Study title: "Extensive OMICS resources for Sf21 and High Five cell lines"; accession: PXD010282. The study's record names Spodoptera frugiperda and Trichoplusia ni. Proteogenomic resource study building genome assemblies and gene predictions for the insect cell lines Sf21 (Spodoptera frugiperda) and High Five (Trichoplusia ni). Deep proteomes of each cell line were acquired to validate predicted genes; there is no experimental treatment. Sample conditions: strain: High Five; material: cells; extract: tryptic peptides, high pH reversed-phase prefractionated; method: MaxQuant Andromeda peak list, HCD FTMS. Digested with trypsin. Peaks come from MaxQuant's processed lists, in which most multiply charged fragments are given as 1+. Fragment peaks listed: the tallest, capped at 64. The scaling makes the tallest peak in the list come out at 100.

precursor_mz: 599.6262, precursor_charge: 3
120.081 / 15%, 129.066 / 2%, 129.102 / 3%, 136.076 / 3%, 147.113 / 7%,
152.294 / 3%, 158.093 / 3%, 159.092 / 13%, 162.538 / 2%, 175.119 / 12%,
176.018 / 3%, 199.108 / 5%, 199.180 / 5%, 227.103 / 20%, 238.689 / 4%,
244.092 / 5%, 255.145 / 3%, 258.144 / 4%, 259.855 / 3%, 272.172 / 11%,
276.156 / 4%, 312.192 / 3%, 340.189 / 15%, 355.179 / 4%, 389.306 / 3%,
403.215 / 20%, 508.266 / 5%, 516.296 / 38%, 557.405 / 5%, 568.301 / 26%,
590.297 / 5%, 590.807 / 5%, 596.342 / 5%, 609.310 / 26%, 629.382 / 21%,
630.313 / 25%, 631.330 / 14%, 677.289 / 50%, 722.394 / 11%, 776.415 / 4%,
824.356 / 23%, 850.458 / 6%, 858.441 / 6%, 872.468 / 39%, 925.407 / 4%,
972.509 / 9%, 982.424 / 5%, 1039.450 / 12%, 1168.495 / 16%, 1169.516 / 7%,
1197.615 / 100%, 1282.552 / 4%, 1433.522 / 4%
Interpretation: RFEEDFTGGELIMPR (confidence 99%)
Modified residues: none; Calculated monoisotopic mass: 1795.8563 Da; Matched intensity: 46%; Backbone bonds with an ion: 10 of 14; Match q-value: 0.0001; Taxon: Trichoplusia ni
Ion assignments: 677.289 b(5), 872.468 y(8), 516.296 y(4), 609.310 y(11)-H2O++, 824.356 b(6), 629.382 y(5), 403.215 y(3), 1168.495 b(10), 120.081 immonium F, 175.119 y(1), 1039.450 b(9), 272.172 y(2), 244.092 int(GGE), 982.424 b(8), 925.407 b(7), 255.145 y(2)-NH3, 158.093 y(1)-NH3